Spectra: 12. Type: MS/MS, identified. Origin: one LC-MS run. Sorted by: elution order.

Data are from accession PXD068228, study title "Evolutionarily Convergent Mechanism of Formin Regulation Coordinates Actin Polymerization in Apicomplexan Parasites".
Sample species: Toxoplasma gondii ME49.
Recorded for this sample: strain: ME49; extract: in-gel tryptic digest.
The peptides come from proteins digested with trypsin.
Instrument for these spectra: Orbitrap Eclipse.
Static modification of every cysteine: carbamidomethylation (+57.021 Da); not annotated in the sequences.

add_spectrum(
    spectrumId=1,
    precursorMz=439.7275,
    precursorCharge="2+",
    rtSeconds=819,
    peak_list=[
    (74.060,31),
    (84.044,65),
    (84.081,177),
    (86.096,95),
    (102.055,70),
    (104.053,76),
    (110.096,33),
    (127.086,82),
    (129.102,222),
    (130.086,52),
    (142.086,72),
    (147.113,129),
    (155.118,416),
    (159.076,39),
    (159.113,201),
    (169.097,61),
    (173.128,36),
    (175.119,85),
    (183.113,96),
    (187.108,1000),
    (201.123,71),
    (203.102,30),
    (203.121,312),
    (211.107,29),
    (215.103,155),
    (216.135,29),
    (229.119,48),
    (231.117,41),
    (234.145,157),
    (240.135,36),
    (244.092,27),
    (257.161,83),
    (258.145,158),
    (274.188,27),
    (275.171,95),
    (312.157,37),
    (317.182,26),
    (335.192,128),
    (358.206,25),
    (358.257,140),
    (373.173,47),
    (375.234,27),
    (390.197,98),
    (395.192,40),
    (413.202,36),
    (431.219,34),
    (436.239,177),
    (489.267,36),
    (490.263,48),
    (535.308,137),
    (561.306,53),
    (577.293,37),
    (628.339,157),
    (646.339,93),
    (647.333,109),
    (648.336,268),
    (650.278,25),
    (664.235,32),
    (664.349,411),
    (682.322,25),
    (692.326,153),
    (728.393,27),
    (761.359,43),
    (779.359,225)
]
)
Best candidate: DVEVTTSK (prob. 0.99)
Mods: none | Backbone bonds with an ion: 6 of 7 | Organism: Toxoplasma gondii | Neutral mass: 877.440 Da
Fragment matches: immonium T 74.060, immonium E-H2O 84.044, immonium K-NH3 84.081, immonium E 102.055, y1-H2O 129.102, y1-NH3 130.086, y1 147.113, a2 187.108, b2 215.103, y2-H2O 216.135, y2 234.145, y3-H2O 317.182, y3 335.192, y4 436.239, y5 535.308, y6-H2O 646.339, y6 664.349

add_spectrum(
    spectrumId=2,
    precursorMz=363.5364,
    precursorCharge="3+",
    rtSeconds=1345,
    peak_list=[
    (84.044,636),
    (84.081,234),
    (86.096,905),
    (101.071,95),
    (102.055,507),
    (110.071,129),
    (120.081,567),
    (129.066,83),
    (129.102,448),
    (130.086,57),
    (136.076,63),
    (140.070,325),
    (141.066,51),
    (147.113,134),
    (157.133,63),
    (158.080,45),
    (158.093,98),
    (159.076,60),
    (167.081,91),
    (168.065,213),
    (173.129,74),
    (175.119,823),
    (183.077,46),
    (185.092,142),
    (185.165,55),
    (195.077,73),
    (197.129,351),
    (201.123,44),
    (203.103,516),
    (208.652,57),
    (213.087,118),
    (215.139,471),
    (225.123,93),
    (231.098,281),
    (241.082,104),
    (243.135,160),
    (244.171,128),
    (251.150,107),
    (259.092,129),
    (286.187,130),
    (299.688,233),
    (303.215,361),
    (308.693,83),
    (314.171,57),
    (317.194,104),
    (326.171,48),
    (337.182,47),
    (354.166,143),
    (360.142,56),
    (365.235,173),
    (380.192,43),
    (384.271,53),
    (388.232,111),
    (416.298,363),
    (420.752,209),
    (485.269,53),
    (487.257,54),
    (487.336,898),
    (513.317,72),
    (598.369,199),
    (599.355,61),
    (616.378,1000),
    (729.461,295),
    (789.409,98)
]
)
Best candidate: TEELEALKR (prob. 0.99)
Mods: none | Backbone bonds with an ion: 7 of 8 | Organism: Toxoplasma gondii | Neutral mass: 1087.587 Da
Fragment matches: immonium E-H2O 84.044, immonium K-NH3 84.081, immonium L/I 86.096, immonium E 102.055, y1-NH3 158.093, y1 175.119, a2 203.103, y3++ 208.652, b2-H2O 213.087, int(EL-CO) 215.139, int(EL-H2O) 225.123, b2 231.098, int(EE-H2O) 241.082, int(EL) 243.135, y4++ 244.171, int(EE) 259.092, y2-NH3 286.187, y5-H2O++ 299.688, y2 303.215, y5++ 308.693, int(LEA) 314.171, b3 360.142, y6++ 365.235, y3 416.298, y7-H2O++ 420.752, y8-H2O++ 485.269, y4 487.336, y5-H2O 598.369, y5-NH3 599.355, y5 616.378, y6 729.461

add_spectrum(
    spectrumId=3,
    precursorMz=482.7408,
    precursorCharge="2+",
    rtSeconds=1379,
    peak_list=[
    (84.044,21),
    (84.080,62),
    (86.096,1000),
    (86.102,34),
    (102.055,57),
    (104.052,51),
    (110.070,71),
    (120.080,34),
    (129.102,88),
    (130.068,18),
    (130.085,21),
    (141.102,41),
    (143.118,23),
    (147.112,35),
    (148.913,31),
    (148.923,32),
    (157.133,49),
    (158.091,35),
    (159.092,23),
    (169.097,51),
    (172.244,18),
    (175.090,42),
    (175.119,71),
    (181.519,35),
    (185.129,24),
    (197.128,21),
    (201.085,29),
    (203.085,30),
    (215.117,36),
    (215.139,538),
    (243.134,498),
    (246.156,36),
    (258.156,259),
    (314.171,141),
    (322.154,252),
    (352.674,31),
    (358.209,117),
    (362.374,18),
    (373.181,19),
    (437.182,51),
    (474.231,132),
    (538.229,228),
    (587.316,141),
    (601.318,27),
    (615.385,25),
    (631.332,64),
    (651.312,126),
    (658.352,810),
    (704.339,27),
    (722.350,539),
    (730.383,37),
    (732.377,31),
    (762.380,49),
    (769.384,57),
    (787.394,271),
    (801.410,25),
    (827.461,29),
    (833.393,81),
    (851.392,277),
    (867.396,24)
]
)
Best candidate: IEALTDM[+15.9949]R (prob. 0.99)
Mods: oxidation on M7 | Backbone bonds with an ion: 7 of 7 | Organism: Toxoplasma gondii | Neutral mass: 963.467 Da
Fragment matches: immonium E-H2O 84.044, immonium L/I 86.096, immonium E 102.055, immonium M 104.052, int(AL-CO) 157.133, y1-NH3 158.091, y1 175.119, int(AL) 185.129, int(EA) 201.085, a2 215.139, b2 243.134, y2-CH4SO 258.156, b3 314.171, y2 322.154, y6-H2O++ 352.674, y3-CH4SO 373.181, y3 437.182, precursor-NH3++ 474.231, y4 538.229, y5-CH4SO 587.316, y5 651.312, y6-CH4SO 658.352, y6-H2O 704.339, y6 722.350, y7-CH4SO 787.394, y7 851.392

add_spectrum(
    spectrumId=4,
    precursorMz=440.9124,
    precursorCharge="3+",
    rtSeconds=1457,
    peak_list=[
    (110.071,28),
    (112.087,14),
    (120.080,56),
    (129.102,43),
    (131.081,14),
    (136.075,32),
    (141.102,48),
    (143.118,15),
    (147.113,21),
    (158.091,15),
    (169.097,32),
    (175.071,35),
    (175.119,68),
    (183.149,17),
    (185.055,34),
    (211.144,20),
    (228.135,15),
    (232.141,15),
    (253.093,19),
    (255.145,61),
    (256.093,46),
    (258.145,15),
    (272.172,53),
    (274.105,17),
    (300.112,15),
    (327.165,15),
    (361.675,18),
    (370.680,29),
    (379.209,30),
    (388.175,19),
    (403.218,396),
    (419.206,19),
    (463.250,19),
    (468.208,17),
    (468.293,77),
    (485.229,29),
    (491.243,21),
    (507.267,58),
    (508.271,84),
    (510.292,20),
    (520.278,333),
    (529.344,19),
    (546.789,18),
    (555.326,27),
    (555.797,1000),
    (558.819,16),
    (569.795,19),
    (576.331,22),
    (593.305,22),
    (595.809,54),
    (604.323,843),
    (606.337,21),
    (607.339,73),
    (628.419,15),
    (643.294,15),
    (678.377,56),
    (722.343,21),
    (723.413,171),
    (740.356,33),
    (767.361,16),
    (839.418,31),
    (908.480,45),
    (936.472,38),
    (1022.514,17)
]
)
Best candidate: LPACRPASPVPR (prob. 0.99)
Mods: only the fixed ones | Backbone bonds with an ion: 8 of 11 | Organism: Toxoplasma gondii | Neutral mass: 1319.715 Da
Fragment matches: immonium R-NH3 112.087, int(PA-CO) 141.102, y1-NH3 158.091, int(PA) 169.097, y1 175.119, a2 183.149, b2 211.144, y2-NH3 255.145, y2 272.172, int(ACR) 388.175, y11+++ 403.218, y4 468.293, int(PACR) 485.229, y9++ 520.278, y10-H2O++ 546.789, y5 555.326, y10++ 555.797, y11-NH3++ 595.809, y11++ 604.323, y7 723.413, y9-NH3 1022.514
Apparently also in the isolation window: DSAVQFGR, 2+, precursor 440.22. Ions: y2 232.141, b3 274.105, y3 379.209, y4 507.267, y5 606.337

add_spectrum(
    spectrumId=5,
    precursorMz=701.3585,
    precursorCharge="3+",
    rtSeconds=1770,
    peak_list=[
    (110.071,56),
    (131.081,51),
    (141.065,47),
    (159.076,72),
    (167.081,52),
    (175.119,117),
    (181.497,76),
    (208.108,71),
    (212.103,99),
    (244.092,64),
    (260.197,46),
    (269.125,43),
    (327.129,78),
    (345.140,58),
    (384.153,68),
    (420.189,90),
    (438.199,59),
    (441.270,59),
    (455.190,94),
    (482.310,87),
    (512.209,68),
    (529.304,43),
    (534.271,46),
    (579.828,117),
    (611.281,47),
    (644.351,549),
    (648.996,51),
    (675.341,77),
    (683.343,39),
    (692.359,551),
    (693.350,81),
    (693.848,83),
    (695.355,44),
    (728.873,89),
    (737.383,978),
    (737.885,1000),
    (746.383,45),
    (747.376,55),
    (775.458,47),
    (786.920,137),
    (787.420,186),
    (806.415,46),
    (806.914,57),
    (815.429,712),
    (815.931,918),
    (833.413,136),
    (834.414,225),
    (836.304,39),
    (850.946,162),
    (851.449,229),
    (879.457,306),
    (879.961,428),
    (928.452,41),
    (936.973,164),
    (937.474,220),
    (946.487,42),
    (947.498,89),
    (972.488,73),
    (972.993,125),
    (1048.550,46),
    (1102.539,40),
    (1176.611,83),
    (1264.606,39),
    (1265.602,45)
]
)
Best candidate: GTADALFAECLESIRHRR (prob. 0.90)
Mods: only the fixed ones | Backbone bonds with an ion: 6 of 17 | Organism: Toxoplasma gondii | Neutral mass: 2101.054 Da
Fragment matches: immonium H 110.071, a2 131.081, b2-H2O 141.065, b2 159.076, y1 175.119, b3-H2O 212.103, b4-H2O 327.129, b4 345.140, precursor-H2O+++ 695.355, b8 747.376, y12++ 787.420, y14++ 879.457, y14++ isotope 879.961, y15-NH3++ 928.452, y15++ 936.973, y15++ isotope 937.474, y16++ 972.488, y16++ isotope 972.993

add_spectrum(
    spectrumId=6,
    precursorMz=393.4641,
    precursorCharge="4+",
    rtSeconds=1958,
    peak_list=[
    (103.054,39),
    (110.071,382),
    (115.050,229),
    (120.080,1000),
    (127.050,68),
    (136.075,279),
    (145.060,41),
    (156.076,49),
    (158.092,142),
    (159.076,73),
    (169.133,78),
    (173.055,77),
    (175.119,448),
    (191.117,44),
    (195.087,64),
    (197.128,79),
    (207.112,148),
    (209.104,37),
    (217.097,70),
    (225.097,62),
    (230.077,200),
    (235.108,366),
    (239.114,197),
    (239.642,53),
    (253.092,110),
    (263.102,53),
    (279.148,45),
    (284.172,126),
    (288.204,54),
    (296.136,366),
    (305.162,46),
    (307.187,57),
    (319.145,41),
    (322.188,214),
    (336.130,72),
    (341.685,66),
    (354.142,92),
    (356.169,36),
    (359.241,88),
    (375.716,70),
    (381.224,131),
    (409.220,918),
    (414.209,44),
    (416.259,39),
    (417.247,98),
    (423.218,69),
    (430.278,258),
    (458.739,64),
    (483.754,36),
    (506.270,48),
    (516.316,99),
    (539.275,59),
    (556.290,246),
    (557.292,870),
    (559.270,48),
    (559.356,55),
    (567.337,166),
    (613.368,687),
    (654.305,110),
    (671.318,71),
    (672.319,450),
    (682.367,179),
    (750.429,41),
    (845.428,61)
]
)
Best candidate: THGIPVTDHPVIER (prob. 0.99)
Mods: none | Backbone bonds with an ion: 10 of 13 | Organism: Toxoplasma gondii | Neutral mass: 1569.827 Da
Fragment matches: immonium H 110.071, y1-NH3 158.092, y1 175.119, b2 239.114, b3 296.136, y5++ 307.187, int(TDH-H2O) 336.130, int(TDH) 354.142, y6++ 375.716, a4 381.224, b4 409.220, y3 417.247, y8++ 483.754, b5 506.270, y4 516.316, y5 613.368, y6 750.429
Apparently also in the isolation window: FDAYDHAALR, 3+, precursor 393.52. Ions: b2 263.102, y2 288.204, y3 359.241, y4 430.278, y5 567.337, y6 682.367, y7 845.428

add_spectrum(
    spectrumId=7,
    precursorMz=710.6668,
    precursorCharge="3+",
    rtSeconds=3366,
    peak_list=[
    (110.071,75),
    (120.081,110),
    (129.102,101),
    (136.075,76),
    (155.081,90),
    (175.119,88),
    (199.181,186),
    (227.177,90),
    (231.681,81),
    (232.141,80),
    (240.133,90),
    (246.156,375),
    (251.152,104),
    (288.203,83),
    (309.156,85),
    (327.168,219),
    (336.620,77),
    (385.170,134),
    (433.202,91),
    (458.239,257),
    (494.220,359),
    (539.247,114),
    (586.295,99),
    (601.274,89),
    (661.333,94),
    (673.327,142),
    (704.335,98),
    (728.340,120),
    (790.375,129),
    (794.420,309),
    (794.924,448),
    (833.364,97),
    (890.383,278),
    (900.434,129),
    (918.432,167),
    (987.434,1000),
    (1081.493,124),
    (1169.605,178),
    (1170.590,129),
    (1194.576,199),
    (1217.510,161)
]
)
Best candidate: SGLSLPASEATEPGCSQPDAR (prob. 0.90)
Mods: only the fixed ones | Backbone bonds with an ion: 9 of 20 | Organism: Toxoplasma gondii | Neutral mass: 2128.979 Da
Fragment matches: int(PG) 155.081, y1 175.119, b3-H2O 240.133, y2 246.156, b4-H2O 327.168, int(PASE) 385.170, y4 458.239, y9++ 494.220, y5 586.295, y6 673.327, y7 833.364, y8 890.383, y9 987.434, y11 1217.510

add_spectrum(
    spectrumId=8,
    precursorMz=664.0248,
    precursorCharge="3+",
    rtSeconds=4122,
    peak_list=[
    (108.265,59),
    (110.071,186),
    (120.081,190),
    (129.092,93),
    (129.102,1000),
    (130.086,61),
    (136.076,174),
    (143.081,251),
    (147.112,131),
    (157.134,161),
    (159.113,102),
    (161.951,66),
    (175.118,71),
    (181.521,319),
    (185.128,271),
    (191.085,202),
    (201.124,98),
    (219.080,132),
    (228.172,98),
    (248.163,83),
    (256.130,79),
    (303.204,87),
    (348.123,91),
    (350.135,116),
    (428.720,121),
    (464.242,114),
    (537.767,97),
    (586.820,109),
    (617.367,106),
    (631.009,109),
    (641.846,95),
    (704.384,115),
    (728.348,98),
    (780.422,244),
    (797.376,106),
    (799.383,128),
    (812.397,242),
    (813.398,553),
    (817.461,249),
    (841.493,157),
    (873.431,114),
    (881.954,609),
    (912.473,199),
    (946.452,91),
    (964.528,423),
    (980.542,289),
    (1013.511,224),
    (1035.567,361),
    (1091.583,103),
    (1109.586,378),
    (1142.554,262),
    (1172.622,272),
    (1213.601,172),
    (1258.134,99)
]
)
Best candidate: VKGEYIQHAFIQAAMGVK (prob. 0.90)
Mods: none | Backbone bonds with an ion: 8 of 17 | Organism: Toxoplasma gondii | Neutral mass: 1989.053 Da
Fragment matches: immonium H 110.071, immonium F 120.081, y1-H2O 129.102, y1-NH3 130.086, immonium Y 136.076, y1 147.112, b2 228.172, y3 303.204, int(GEY) 350.135, y11++ 586.820, y7 704.384, y8 817.461, y16-NH3++ 873.431, y16++ 881.954, y9 964.528, y10 1035.567, y11 1172.622

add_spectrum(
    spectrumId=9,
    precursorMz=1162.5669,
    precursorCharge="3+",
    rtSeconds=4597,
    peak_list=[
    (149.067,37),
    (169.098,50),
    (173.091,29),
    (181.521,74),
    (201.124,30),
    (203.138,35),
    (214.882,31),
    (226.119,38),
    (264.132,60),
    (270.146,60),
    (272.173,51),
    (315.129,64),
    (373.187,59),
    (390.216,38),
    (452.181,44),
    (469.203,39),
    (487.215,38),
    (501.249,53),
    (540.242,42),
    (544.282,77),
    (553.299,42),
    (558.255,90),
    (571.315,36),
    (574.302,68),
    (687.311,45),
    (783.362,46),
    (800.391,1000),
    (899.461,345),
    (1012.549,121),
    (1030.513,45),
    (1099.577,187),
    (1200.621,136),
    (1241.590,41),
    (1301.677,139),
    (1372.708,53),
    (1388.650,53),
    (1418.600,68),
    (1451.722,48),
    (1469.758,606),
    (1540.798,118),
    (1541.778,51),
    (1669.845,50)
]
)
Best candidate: ATAQDAPFQQGESSPTTVEAPATTSLVPEQSSPR (prob. 0.90)
Mods: none | Backbone bonds with an ion: 16 of 33 | Organism: Toxoplasma gondii | Neutral mass: 3484.679 Da
Fragment matches: int(AP) 169.098, b2 173.091, int(TV) 201.124, b3-H2O 226.119, int(PAT) 270.146, y2 272.173, int(AQD) 315.129, int(PFQ) 373.187, b5-H2O 469.203, b5 487.215, int(PFQQ) 501.249, b6-H2O 540.242, b6 558.255, y5 574.302, int(PFQQGE) 687.311, y7-NH3 783.362, y7 800.391, y8 899.461, y9 1012.549, y10 1099.577, y11 1200.621, y12 1301.677, y13 1372.708, b14 1418.600, y14 1469.758, y15 1540.798, y16 1669.845

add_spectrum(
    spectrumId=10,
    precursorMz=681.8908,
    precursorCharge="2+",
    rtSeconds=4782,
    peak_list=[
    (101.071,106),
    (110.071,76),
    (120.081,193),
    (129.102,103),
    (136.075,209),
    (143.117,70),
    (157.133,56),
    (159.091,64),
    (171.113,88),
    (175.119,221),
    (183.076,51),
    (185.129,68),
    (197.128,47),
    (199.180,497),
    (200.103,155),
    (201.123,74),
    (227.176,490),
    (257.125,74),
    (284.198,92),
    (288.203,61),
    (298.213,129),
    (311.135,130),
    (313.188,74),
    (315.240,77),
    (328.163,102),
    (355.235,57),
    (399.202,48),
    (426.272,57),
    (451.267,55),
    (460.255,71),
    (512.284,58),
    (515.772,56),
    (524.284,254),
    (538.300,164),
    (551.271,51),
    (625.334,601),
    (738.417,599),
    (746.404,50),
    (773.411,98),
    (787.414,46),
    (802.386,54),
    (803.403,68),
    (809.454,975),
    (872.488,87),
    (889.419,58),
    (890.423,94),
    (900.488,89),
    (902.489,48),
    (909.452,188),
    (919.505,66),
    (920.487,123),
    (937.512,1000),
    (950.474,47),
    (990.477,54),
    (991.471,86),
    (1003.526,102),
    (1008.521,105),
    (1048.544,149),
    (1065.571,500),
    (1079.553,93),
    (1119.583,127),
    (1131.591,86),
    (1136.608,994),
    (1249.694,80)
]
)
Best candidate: LLAQQALSSYLR (prob. 0.99)
Mods: none | Backbone bonds with an ion: 11 of 11 | Organism: Toxoplasma gondii | Neutral mass: 1361.767 Da
Fragment matches: immonium Q 101.071, immonium Y 136.075, int(LA-CO) 157.133, y1 175.119, int(LA) 185.129, a2 199.180, int(AQ) 200.103, int(LS) 201.123, b2 227.176, int(QQ) 257.125, y2 288.203, b3 298.213, int(LAQ) 313.188, int(AQQ) 328.163, int(AQQA) 399.202, b4 426.272, y3 451.267, y8-H2O++ 460.255, y9-H2O++ 524.284, y4 538.300, y5 625.334, y6 738.417, y7 809.454, y8-H2O 919.505, y8-NH3 920.487, y8 937.512, y9-NH3 1048.544, y9 1065.571, y10-NH3 1119.583, y10 1136.608, y11 1249.694

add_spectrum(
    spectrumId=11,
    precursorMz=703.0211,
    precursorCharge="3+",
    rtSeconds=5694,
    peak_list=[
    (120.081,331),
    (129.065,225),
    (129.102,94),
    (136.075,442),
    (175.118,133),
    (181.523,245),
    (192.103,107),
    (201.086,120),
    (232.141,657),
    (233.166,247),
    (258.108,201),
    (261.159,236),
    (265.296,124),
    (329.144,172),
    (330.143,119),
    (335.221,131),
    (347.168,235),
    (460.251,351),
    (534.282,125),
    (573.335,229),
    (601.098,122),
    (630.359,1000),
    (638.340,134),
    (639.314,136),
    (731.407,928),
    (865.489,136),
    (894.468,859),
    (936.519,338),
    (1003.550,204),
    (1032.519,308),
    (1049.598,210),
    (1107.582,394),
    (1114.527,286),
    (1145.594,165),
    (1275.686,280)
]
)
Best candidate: GAEAFLQDPAGGVYTGLIDGR (prob. 0.99)
Mods: none | Backbone bonds with an ion: 14 of 20 | Organism: Toxoplasma gondii | Neutral mass: 2106.041 Da
Fragment matches: immonium F 120.081, b2 129.065, immonium Y 136.075, y1 175.118, int(AE) 201.086, y2 232.141, int(FL-CO) 233.166, b3 258.108, int(FL) 261.159, b4 329.144, y3-NH3 330.143, y3 347.168, y4 460.251, y5 573.335, y6 630.359, y13++ 638.340, y7 731.407, y8 894.468, y11 1107.582, b12 1114.527

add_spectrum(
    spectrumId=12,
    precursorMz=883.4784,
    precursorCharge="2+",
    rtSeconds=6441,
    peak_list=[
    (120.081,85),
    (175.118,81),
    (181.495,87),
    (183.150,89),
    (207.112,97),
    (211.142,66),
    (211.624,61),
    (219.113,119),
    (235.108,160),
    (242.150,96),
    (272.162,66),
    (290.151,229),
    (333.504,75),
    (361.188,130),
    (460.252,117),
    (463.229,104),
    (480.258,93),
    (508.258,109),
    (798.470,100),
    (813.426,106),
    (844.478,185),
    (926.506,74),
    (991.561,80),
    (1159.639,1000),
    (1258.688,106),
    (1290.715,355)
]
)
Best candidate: AFAAFVPAFPESLALSK (prob. 0.90)
Mods: none | Backbone bonds with an ion: 6 of 16 | Organism: Toxoplasma gondii | Neutral mass: 1764.942 Da
Fragment matches: immonium F 120.081, b2 219.113, int(SLA) 272.162, b3 290.151, b4 361.188, a5 480.258, b5 508.258, y8 844.478, y11 1159.639